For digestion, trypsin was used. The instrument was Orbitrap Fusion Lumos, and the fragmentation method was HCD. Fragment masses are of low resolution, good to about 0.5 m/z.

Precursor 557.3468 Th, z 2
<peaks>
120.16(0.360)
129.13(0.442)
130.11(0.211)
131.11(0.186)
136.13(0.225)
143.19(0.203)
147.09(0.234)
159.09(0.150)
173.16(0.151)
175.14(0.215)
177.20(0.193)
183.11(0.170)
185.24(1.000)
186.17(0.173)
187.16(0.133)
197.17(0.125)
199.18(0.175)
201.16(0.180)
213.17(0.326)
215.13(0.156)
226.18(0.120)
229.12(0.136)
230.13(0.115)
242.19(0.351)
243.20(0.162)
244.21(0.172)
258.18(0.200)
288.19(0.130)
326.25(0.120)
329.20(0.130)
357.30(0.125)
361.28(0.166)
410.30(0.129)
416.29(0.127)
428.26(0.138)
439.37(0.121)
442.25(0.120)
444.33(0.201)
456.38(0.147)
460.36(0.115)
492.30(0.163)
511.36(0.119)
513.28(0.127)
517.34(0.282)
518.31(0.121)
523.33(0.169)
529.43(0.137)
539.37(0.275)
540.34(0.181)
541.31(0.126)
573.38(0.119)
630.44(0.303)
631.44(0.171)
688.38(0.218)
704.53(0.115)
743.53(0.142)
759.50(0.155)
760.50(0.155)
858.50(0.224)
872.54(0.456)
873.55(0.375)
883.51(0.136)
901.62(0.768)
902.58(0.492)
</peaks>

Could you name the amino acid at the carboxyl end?
The residue is lysine (K).

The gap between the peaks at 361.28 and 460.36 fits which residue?
The gap comes to 99.08. The residue that fits is valine (V), residue mass 99.07.

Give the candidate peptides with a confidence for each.
  VIGTLLGVVDK (99%)

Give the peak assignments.
147.09 y1 | 361.28 y3 | 460.36 y4 | 517.34 y5 | 630.44 y6 | 743.53 y7 | 901.62 y9 | 213.17 b2 | 129.13 y1-18 | 244.21 y2-18 | 883.51 y9-18 | 185.24 a2 | 242.19 a3 | 518.31 y5 M+1 | 902.58 y9 M+1

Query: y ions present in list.
y1, y3, y4, y5, y6, y7 and y9.

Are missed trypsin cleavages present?
No.

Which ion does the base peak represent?
That peak, m/z 185.24, is a2: the first 2 residues (VI), charge 1+, minus CO.